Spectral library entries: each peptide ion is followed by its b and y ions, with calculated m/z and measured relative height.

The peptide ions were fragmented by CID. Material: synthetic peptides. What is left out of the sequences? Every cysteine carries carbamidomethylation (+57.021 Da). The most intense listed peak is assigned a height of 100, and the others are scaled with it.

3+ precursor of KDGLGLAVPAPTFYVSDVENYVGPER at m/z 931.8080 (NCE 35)
401.214 <14.0> [y3]
458.236 <56.0> [y4]
557.304 <20.0> [y5]
584.340 <3.0> [b6]
655.377 <7.0> [b7]
682.328 <1.0> [y12^2]
715.888 <3.0> [b14^2]
720.367 <9.0> [y6]
754.446 <35.0> [b8]
765.422 <8.0> [b15^2]
808.938 <4.0> [b16^2]
834.410 <14.0> [y7]
866.451 <12.0> [b17^2]
915.985 <15.0> [b18^2]
922.536 <4.0> [b10]
963.453 <23.0> [y8]
971.963 <3.0> [y17^2]
980.507 <10.0> [b19^2]
1020.489 <25.0> [y18^2]
1037.528 <12.0> [b20^2]
1062.521 <8.0> [y9]
1070.023 <8.0> [y19^2]
1105.542 <3.0> [y20^2]
1119.060 <38.0> [b21^2]
1120.636 <15.0> [b12]
1162.084 <4.0> [y21^2]
1168.594 <100.0> [b22^2]
1177.548 <8.0> [y10]
1197.105 <33.0> [b23^2]
1247.137 <4.0> [y23^2]
1264.580 <14.0> [y11]
1267.704 <2.0> [b13]
1310.152 <6.0> [b25^2]
1363.649 <3.0> [y12]
1430.768 <2.0> [b14]
1529.836 <1.0> [b15]

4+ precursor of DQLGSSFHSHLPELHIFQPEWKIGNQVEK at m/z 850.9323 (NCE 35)
244.093 <2.0> [b2]
276.155 <2.0> [y2]
337.677 <1.0> [y6^2]
357.177 <3.0> [b3]
394.219 <2.0> [y7^2]
410.887 <1.0> [y10^3]
414.198 <2.0> [b4]
480.215 <1.0> [b9^2]
501.230 <2.0> [b5]
503.282 <2.0> [y4]
516.920 <2.0> [b14^3]
534.947 <2.0> [y13^3]
548.744 <2.0> [b10^2]
551.306 <14.0> [y9^2]
562.606 <1.0> [b15^3]
572.642 <3.0> [y14^3]
588.262 <3.0> [b6]
600.301 <2.0> [b16^3]
605.286 <4.0> [b11^2]
615.828 <3.0> [y10^2]
617.325 <4.0> [y5]
618.328 <4.0> [y15^3]
649.323 <2.0> [b17^3]
653.812 <3.0> [b12^2]
656.023 <11.0> [y16^3]
664.354 <8.0> [y11^2]
674.347 <12.0> [y6]
692.010 <2.0> [b18^3]
699.037 <4.0> [y17^3]
718.334 <5.0> [b13^2]
724.360 <4.0> [b19^3]
728.383 <8.0> [y12^2]
731.388 <40.0> [y18^3]
735.331 <3.0> [b7]
767.375 <6.0> [b20^3]
769.083 <12.0> [y19^3]
774.876 <6.0> [b14^2]
787.431 <25.0> [y7]
801.917 <21.0> [y13^2]
814.769 <12.0> [y20^3]
829.401 <23.0> [b21^3]
843.405 <12.0> [b15^2]
843.780 <2.0> [y21^3]
858.459 <9.0> [y14^2]
872.390 <5.0> [b8]
889.466 <13.0> [y22^3]
899.947 <7.0> [b16^2]
909.794 <4.0> [b23^3]
915.526 <9.0> [y8]
926.989 <15.0> [y15^2]
928.801 <3.0> [b24^3]
938.489 <12.0> [y23^3]
959.422 <7.0> [b9]
967.500 <15.0> [y24^3]
973.481 <12.0> [b17^2]
983.531 <8.0> [y16^2]
996.510 <12.0> [y25^3]
1009.502 <11.0> [b26^3]
1015.517 <76.0> [y26^3]
1037.511 <13.0> [b18^2]
1042.525 <6.0> [b27^3]
1048.052 <7.0> [y17^2]
1053.212 <100.0> [y27^3]
1086.037 <10.0> [b19^2]
1095.898 <2.0> [y28^3]
1096.481 <29.0> [b10]
1101.605 <9.0> [y9]
1150.558 <17.0> [b20^2]
1153.121 <6.0> [y19^2]
1209.565 <12.0> [b11]
1221.650 <2.0> [y20^2]
1230.648 <2.0> [y10]
1243.598 <4.0> [b21^2]
1265.166 <4.0> [y21^2]
1327.700 <6.0> [y11]
1435.660 <2.0> [b13]
1548.744 <1.0> [b14]

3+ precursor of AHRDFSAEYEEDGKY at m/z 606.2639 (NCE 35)
182.081 <6.9> [y1]
310.176 <3.4> [y2]
357.670 <10.3> [b6^2]
367.198 <20.7> [y3]
370.659 <3.4> [y6^2]
393.188 <24.1> [b7^2]
452.190 <20.7> [y7^2]
457.709 <86.2> [b8^2]
480.231 <3.4> [b4]
482.225 <24.1> [y4]
516.711 <3.4> [y8^2]
539.241 <79.3> [b9^2]
552.230 <6.9> [y9^2]
595.746 <13.8> [y10^2]
611.267 <6.9> [y5]
627.300 <6.9> [b5]
668.284 <31.0> [b11^2]
714.332 <6.9> [b6]
725.797 <62.1> [b12^2]
726.794 <100.0> [y12^2]
740.310 <41.4> [y6]
754.308 <24.1> [b13^2]
785.369 <20.7> [b7]
804.844 <17.2> [y13^2]
818.355 <100.0> [b14^2]
903.373 <44.8> [y7]
914.411 <34.5> [b8]
1032.416 <6.9> [y8]
1077.475 <6.9> [b9]

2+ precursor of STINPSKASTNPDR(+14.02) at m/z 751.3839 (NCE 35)
364.701 <2.0> [b7^2]
387.691 <2.0> [y7^2]
400.219 <2.0> [b8^2]
401.214 <9.0> [y3]
416.214 <3.0> [b4]
451.738 <11.0> [y8^2]
494.259 <2.0> [b10^2]
495.254 <7.0> [y9^2]
515.257 <5.0> [y4]
543.781 <67.0> [y10^2]
551.280 <1.0> [b11^2]
600.802 <39.0> [y11^2]
616.305 <6.0> [y5]
657.320 <33.0> [b13^2]
703.337 <55.0> [y6]
707.868 <20.0> [y13^2]
728.394 <1.0> [b7]
774.374 <63.0> [y7]
799.431 <15.0> [b8]
886.463 <3.0> [b9]
902.469 <15.0> [y8]
989.501 <15.0> [y9]
1086.554 <100.0> [y10]
1101.553 <8.0> [b11]
1200.597 <14.0> [y11]
1313.633 <29.0> [b13]

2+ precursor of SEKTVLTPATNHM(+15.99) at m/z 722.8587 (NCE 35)
303.112 <2.0> [y2]
345.177 <4.0> [b3]
394.174 <1.0> [y7^2]
417.155 <1.0> [y3]
428.742 <2.0> [b8^2]
446.225 <7.0> [b4]
464.261 <1.0> [b9^2]
500.250 <5.0> [y9^2]
518.203 <4.0> [y4]
545.293 <13.0> [b5]
550.774 <1.0> [y10^2]
589.240 <3.0> [y5]
614.821 <13.0> [y11^2]
640.336 <19.0> [b12^2]
658.377 <100.0> [b6]
679.343 <5.0> [y12^2]
686.293 <58.0> [y6]
759.425 <24.0> [b7]
787.340 <40.0> [y7]
900.424 <39.0> [y8]
927.515 <2.0> [b9]
999.493 <14.0> [y9]
1028.562 <2.0> [b10]
1100.541 <18.0> [y10]
1142.605 <2.0> [b11]
1279.664 <2.0> [b12]

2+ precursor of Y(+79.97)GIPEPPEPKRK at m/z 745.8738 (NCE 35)
301.058 <2.0> [b2]
303.214 <3.0> [y2]
377.732 <1.0> [y6^2]
414.142 <10.0> [b3]
426.259 <30.0> [y7^2]
511.195 <3.0> [b4]
528.362 <29.0> [y4]
539.306 <44.0> [y9^2]
595.848 <4.0> [y10^2]
624.359 <3.0> [y11^2]
640.238 <40.0> [b5]
657.404 <4.0> [y5]
672.821 <7.0> [b11^2]
737.291 <100.0> [b6]
754.457 <3.0> [y6]
834.343 <8.0> [b7]
851.510 <86.0> [y7]
963.386 <17.0> [b8]
980.552 <3.0> [y8]
1060.439 <3.0> [b9]
1077.605 <6.0> [y9]
1188.534 <1.0> [b10]
1344.635 <1.0> [b11]

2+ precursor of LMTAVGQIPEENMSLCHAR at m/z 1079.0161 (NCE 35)
516.285 <3.0> [b5]
543.246 <4.0> [y4]
559.247 <1.0> [y9^2]
573.307 <2.0> [b6]
623.769 <2.0> [y10^2]
656.330 <4.0> [y5]
672.295 <5.0> [y11^2]
701.365 <3.0> [b7]
728.837 <2.0> [y12^2]
743.362 <5.0> [y6]
792.867 <2.0> [y13^2]
814.449 <12.0> [b8]
821.377 <4.0> [y14^2]
870.911 <6.0> [y15^2]
874.402 <4.0> [y7]
906.430 <9.0> [y16^2]
911.502 <2.0> [b9]
956.442 <5.0> [b17^2]
956.954 <10.0> [y17^2]
988.445 <9.0> [y8]
991.960 <3.0> [b18^2]
1022.474 <5.0> [y18^2]
1040.544 <6.0> [b10]
1117.488 <6.0> [y9]
1169.587 <1.0> [b11]
1246.530 <2.0> [y10]
1283.630 <2.0> [b12]
1343.583 <100.0> [y11]
1414.671 <2.0> [b13]
1456.667 <15.0> [y12]
1501.703 <1.0> [b14]
1584.726 <3.0> [y13]
1614.787 <2.0> [b15]
1641.747 <12.0> [y14]
1740.816 <1.0> [y15]
1811.853 <1.0> [y16]
1912.900 <1.0> [y17]
1982.913 <5.0> [b18]

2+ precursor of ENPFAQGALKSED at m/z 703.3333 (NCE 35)
244.093 <3.0> [b2]
263.087 <2.0> [y2]
331.671 <2.0> [y6^2]
350.119 <11.0> [y3]
459.730 <4.0> [y9^2]
478.214 <29.0> [y4]
488.214 <2.0> [b4]
528.777 <1.0> [b10^2]
559.251 <6.0> [b5]
572.293 <8.0> [b11^2]
581.791 <100.0> [y11^2]
591.298 <16.0> [y5]
636.815 <26.0> [b12^2]
638.812 <3.0> [y12^2]
662.336 <6.0> [y6]
687.310 <9.0> [b6]
719.357 <30.0> [y7]
744.331 <2.0> [b7]
815.368 <7.0> [b8]
847.416 <12.0> [y8]
918.453 <16.0> [y9]
928.452 <21.0> [b9]
1056.547 <13.0> [b10]
1065.521 <2.0> [y10]
1143.579 <8.0> [b11]
1162.574 <22.0> [y11]